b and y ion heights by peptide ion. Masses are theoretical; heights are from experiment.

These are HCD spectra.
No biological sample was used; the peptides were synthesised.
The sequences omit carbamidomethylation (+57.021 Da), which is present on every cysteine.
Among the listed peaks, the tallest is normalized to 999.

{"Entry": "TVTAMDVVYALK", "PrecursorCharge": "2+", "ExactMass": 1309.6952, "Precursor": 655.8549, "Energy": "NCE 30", "msms": {"147.113": [60, "y1+"], "201.123": [490, "b2+"], "260.197": [40, "y2+"], "302.171": [110, "b3+"], "331.234": [60, "y3+"], "373.208": [30, "b4+"], "469.754": [30, "y8++"], "494.297": [140, "y4+"], "593.366": [100, "y5+"], "692.434": [100, "y6+"], "807.461": [290, "y7+"], "938.502": [430, "y8+"], "1009.539": [260, "y9+"], "1110.586": [999, "y10+"]}}

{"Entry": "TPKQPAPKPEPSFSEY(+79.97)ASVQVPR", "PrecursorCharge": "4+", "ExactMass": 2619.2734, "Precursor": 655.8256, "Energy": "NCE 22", "msms": {"175.119": [30, "y1+"], "228.134": [40, "b4++"], "250.153": [80, "y4++"], "272.172": [759, "y2+"], "276.661": [20, "b5++"], "299.687": [140, "y5++"], "312.179": [70, "b6++"], "327.203": [30, "b3+"], "343.203": [90, "y6++"], "371.240": [460, "y3+"], "378.722": [110, "y7++"], "420.231": [10, "b12+++"], "424.753": [40, "b8++"], "455.261": [60, "b4+"], "498.265": [50, "b14+++"], "499.299": [899, "y4+"], "500.237": [60, "y8++"], "537.801": [100, "b10++"], "541.279": [20, "b15+++"], "564.758": [280, "y9++"], "598.367": [380, "y5+"], "608.274": [380, "y10++"], "622.289": [709, "b16+++"], "623.351": [90, "b6+"], "629.843": [210, "b12++"], "634.300": [30, "y16+++"], "645.968": [330, "b17+++"], "674.978": [270, "b18+++"], "681.808": [40, "y11++"], "685.399": [739, "y6+"], "703.377": [999, "b13++"], "708.001": [60, "b19+++"], "746.893": [659, "b14++"], "750.687": [210, "b20+++"], "756.436": [440, "y7+"], "783.710": [160, "b21+++"], "811.415": [759, "b15++"], "932.930": [410, "b16++"], "968.448": [340, "b17++"], "999.466": [260, "y8+"], "1011.964": [310, "b18++"], "1061.498": [140, "b19++"], "1125.528": [150, "b20++"], "1128.509": [30, "y9+"], "1215.541": [30, "y10+"]}}

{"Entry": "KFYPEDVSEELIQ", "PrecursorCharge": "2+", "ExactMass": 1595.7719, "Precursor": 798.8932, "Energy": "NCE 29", "msms": {"147.076": [999, "y1+"], "260.160": [370, "y2+"], "276.171": [30, "b2+"], "439.234": [130, "b3+"], "612.775": [90, "b10++"], "780.356": [80, "b6+"], "879.425": [140, "b7+"], "966.457": [40, "b8+"], "1095.499": [100, "b9+"], "1224.542": [370, "b10+"], "1337.626": [360, "b11+"], "1450.710": [210, "b12+"]}}

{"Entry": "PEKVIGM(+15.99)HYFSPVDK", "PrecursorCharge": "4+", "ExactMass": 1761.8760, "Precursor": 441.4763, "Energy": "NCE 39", "msms": {"147.113": [450, "y1+"], "227.103": [400, "b2+"], "229.634": [160, "y4++"], "262.140": [999, "y2+"], "355.198": [170, "b3+"], "361.208": [250, "y3+"], "454.266": [250, "b4+"], "454.737": [230, "b8++"], "458.261": [539, "y4+"], "496.745": [70, "y8++"], "536.268": [100, "b9++"], "545.293": [270, "y5+"], "567.350": [20, "b5+"], "598.774": [20, "y10++"], "624.372": [20, "b6+"], "692.361": [130, "y6+"], "771.407": [70, "b7+"], "855.425": [80, "y7+"], "908.466": [20, "b8+"], "992.484": [20, "y8+"]}}

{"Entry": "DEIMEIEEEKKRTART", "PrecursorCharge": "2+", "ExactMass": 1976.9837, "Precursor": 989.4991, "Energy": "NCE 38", "msms": {"245.077": [999, "b2+"], "276.167": [40, "y2+"], "347.204": [100, "y3+"], "358.161": [689, "b3+"], "448.251": [120, "y4+"], "489.201": [170, "b4+"], "495.296": [130, "y8++"], "559.817": [150, "y9++"], "604.353": [20, "y5+"], "618.244": [150, "b5+"], "624.339": [60, "y10++"], "680.881": [140, "y11++"], "731.328": [30, "b6+"], "732.448": [30, "y6+"], "745.402": [20, "y12++"], "810.922": [60, "y13++"], "860.542": [40, "y7+"], "867.464": [140, "y14++"], "929.970": [150, "b15++"], "931.986": [250, "y15++"], "1118.628": [20, "y9+"], "1247.670": [30, "y10+"]}}

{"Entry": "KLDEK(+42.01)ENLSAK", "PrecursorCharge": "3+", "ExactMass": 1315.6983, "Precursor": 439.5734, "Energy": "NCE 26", "msms": {"147.113": [490, "y1+"], "218.150": [270, "y2+"], "242.186": [150, "b2+"], "266.658": [40, "y5++"], "305.182": [919, "y3+"], "328.684": [160, "b5++"], "357.213": [390, "b3+"], "393.206": [40, "b6++"], "416.232": [50, "y7++"], "418.266": [699, "y4+"], "486.256": [310, "b4+"], "506.769": [60, "b8++"], "532.309": [999, "y5+"], "656.361": [589, "b5+"], "661.352": [729, "y6+"], "785.404": [210, "b6+"], "899.447": [330, "b7+"]}}